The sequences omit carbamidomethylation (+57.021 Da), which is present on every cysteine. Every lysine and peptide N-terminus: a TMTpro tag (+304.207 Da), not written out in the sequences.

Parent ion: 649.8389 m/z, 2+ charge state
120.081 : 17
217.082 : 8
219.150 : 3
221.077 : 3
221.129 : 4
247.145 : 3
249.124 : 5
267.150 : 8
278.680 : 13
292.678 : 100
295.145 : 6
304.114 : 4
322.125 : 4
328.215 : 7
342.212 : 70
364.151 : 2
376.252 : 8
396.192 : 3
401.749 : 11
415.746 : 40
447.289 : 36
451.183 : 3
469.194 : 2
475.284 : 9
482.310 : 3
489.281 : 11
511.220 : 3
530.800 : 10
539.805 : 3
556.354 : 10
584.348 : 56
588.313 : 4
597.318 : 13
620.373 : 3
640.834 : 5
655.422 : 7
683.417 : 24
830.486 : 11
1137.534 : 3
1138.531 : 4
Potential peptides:
* AAHVFFTDS | secure
Molecular formula: C54[13C]7H88N12[15N]2O17; Monoisotopic mass: 1297.6627 Da; Matched intensity: 72%; Bond coverage: 8 of 8; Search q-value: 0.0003; Protein match: Syntaxin-binding protein 1 (Stxbp1, O08599); Species: Mus musculus; Residues the ladder does not order: none
Labelled peaks: y(2) 221.077 | y(3) 322.125 | y(4) 469.194 | b(1) 376.252 | b(2) 447.289 | b(3) 584.348 | b(4) 683.417 | b(4)(2+) 342.212 | b(5) 830.486 | b(5)(2+) 415.746 | b(6)(2+) 489.281 | b(7)(2+) 539.805 | b(8)(2+) 597.318 | y(3)-H2O 304.114 | y(4)-H2O 451.183 | b(7)-H2O(2+) 530.800 | b(8)-H2O(2+) 588.313 | a(3) 556.354 | a(4) 655.422 | precursor-H2O(2+) 640.834 | int TD 217.082 | int VF-CO 219.150 | int FT-CO 221.129 | int VF 247.145 | int FT 249.124 | int FF-CO 267.150 | int FF 295.145 | int FTD 364.151 | int FFT 396.192 | int FFTD 511.220 | imm F 120.081

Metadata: The sample was prepared from Mus musculus. Sample conditions: extract: streptavidin-enriched biotinylated proteins; fraction: fraction 6. The protease here was trypsin. Fragmentation was carried out by HCD.